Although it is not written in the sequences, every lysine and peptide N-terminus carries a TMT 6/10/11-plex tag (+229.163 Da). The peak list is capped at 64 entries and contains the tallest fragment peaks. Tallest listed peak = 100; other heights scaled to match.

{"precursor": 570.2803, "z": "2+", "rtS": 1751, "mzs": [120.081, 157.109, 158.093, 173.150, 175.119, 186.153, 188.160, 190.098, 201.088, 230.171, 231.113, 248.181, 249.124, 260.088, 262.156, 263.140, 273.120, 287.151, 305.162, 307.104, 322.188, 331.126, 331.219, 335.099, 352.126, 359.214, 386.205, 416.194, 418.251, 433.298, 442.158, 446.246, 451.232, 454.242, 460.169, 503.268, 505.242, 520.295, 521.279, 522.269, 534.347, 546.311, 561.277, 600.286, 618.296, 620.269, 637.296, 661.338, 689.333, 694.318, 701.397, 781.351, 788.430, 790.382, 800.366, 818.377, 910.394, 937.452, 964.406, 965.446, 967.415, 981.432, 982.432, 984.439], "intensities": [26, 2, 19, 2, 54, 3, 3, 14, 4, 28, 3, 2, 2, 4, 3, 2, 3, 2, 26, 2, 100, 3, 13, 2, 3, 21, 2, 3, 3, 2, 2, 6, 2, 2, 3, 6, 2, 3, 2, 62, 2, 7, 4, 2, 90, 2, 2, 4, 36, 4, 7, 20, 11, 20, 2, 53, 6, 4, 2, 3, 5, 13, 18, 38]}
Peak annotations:
ion	m/z
y1 +R	175.119
y2 +F	322.188
y3 +E	451.232
y4 +A	522.269
y5 +D	637.296
y6 +G	694.318
y7 +S	781.351
b1 +E	359.214
b2 +S	446.246
b3 +G	503.268
b4 +D	618.296
b5 +A	689.333
b6 +E	818.377
b7 +F	965.446
y1-H2O	157.109
y1-NH3	158.093
y2-NH3	305.162
y4-NH3	505.242
y5-NH3	620.269
b4-H2O	600.286
b6-H2O	800.366
a1	331.219
a2	418.251
a5	661.338
a6	790.382
a7	937.452
precursor-H2O++	561.277
internal-AE	201.088
internal-SGD	260.088
internal-SGDA	331.126
immonium F	120.081
cleaved tag	230.171
Top hit: ESGDAEFR (99%)
Elemental formula: C45[13C]4H75N12[15N]O18
Calculated mass: 1138.5458 Da
Precursor error: +0.3 ppm
Share of listed intensity explained: 78%
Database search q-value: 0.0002
Protein match: Protein Obscurin (Obsc, A8DYP0)
Residues whose order the peaks leave open: none

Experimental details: Origin (species): Drosophila melanogaster. The sample: run type: fraction series; strain: w1118; material: thorax (skeletal muscle), male; mixed conditions: age 1 week and 8 weeks; fraction: 15. Proteins were digested with trypsin. Run on Orbitrap Fusion, fragmented with HCD.